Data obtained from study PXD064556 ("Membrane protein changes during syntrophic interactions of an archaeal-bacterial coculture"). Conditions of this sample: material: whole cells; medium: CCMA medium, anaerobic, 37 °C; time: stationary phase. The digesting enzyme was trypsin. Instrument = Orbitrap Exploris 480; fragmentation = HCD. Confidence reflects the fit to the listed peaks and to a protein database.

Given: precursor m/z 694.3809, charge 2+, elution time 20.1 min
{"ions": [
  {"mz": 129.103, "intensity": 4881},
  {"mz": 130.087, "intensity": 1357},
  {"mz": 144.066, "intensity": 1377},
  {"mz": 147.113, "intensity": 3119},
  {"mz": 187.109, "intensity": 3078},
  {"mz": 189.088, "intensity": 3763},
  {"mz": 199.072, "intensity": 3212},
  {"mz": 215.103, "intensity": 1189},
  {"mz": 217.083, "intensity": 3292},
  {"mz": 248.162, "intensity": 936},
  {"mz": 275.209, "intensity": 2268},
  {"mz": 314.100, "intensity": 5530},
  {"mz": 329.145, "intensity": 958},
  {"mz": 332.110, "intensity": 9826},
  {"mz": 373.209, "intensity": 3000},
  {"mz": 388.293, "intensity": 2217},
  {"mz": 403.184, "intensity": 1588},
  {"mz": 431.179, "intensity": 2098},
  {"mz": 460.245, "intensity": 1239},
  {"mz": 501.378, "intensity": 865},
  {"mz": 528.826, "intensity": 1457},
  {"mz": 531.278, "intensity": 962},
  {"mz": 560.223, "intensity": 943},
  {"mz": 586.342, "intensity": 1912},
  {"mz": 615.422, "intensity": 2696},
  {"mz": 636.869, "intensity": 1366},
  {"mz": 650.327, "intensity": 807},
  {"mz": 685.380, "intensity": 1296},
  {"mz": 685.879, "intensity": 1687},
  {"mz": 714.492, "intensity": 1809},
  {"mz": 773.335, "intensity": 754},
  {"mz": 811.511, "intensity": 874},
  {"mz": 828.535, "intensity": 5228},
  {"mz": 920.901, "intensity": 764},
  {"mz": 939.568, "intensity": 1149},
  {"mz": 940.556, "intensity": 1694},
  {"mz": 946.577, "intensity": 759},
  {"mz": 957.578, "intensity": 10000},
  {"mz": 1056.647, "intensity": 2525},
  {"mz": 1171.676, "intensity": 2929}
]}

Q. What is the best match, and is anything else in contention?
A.
- DTDVENVNILKK - 0.99

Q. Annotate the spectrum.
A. 129.10 y1-H2O; 130.09 y1-NH3; 147.11 y1; 187.11 internal DV-CO; 189.09 a2; 199.07 b2-H2O; 215.10 internal DV; 217.08 b2; 275.21 y2; 314.10 b3-H2O; 332.11 b3; 388.29 y3; 403.18 a4; 431.18 b4; 501.38 y4; 528.83 y9^2+; 560.22 b5; 586.34 y10^2+; 615.42 y5; 636.87 y11^2+; 685.38 prec-H2O^2+; 685.88 prec-H2O^2+ isotope; 714.49 y6; 773.34 b7; 811.51 y7-NH3; 828.54 y7; 939.57 y8-H2O; 940.56 y8-NH3; 957.58 y8; 1056.65 y9; 1171.68 y10

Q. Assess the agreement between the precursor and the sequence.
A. Error +8.5 ppm vs. calculated m/z 694.3750.

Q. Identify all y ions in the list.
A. y1, y2, y3, y4, y5, y6, y7, y8, y9, y10 and y11.

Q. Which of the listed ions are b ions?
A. b2, b3, b4, b5 and b7.

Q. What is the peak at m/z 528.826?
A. The signal at m/z 528.826 is annotated y9^2+: the last 9 residues (VENVNILKK), charge 2+.